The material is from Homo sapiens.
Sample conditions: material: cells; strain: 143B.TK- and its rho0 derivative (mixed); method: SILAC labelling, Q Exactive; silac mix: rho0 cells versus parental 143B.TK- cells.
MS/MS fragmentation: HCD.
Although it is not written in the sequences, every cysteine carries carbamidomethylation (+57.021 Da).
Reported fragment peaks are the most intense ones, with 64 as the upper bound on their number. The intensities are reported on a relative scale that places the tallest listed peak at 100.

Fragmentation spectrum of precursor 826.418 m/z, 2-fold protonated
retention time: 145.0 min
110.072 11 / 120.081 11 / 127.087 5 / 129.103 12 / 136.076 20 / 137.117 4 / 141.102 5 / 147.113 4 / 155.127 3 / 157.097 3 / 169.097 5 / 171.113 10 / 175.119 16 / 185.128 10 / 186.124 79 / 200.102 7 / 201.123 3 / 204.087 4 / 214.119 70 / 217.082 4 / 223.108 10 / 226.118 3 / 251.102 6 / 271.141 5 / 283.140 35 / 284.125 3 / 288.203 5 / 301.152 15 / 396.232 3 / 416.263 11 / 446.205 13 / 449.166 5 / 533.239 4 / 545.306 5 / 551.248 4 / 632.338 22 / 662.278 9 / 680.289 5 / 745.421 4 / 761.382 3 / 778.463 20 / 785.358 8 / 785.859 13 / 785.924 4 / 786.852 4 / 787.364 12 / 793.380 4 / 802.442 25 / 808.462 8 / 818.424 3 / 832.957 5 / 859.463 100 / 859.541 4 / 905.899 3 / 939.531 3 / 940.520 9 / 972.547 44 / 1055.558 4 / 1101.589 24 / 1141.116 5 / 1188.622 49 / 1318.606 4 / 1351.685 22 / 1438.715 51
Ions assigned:
175.119: y1
288.203: y2
416.263: y3
545.306: y4
632.338: y5
745.421: y6
802.442: y7
859.463: y8
972.547: y9
1101.589: y10
1188.622: y11
1351.685: y12
1438.715: y13
214.119: b2
301.152: b3
551.248: b5
680.289: b6
793.380: b7
283.140: b3-H2O
284.125: b3-NH3
446.205: b4-H2O
533.239: b5-H2O
662.278: b6-H2O
186.124: a2
171.113: internal-IG
201.123: internal-LS
217.082: internal-SE
223.108: internal-SY-CO
251.102: internal-SY
136.076: Imm-Y
Rank 1: NVSYSEIGGLSEQIR (0.99)
Molecular formula: C70H114N20O26
Share of listed intensity explained: 76%
Bond coverage: 13 of 14
Source protein: 26S proteasome regulatory subunit 10B (PSMC6, P62333)
Protein positions: 129-143
Taxon: Homo sapiens
Neutral mass: 1650.821 Da
Stretches of unproven order: N1-V2